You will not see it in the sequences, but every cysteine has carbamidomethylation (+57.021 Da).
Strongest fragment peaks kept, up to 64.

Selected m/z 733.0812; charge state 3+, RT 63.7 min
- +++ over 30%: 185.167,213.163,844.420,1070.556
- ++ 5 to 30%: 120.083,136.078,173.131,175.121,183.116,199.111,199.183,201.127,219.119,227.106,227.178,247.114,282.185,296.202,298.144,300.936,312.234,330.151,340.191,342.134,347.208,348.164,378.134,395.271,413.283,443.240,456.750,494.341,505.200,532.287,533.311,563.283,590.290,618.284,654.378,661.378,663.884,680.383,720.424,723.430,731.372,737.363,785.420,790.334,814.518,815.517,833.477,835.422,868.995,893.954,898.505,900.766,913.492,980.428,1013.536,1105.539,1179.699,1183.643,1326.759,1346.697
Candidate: M[+15.9949]VTIAPELPGGIDLIHYLTK [90%]
Elemental formula: C101H165N23O29S
Explained intensity: 19%
Source protein: N-acetylglucosamine-6-phosphate deacetylase (nagA, A0AAW8RFX9)
Precursor neutral mass: 2196.222 Da
Order not fixed by the main ion series: M1-V2, P6-E7, P9-I15, H16-K20
Peak annotations:
y12+	1326.76
a2+	219.12
y12++	663.88
b2+	247.11
y15++	833.48
b3+	348.16
b3-H2O+	330.15
b2-CH4SO+	183.12
b4-H2O+	443.24
Y immonium	136.08
y16++	869.00
b5+	532.29
y13++	720.42
y5+	661.38

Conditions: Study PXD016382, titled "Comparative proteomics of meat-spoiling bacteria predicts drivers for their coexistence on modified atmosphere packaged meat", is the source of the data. The enzyme used for digestion was trypsin. Spectra were recorded on Q Exactive HF-X using HCD fragmentation.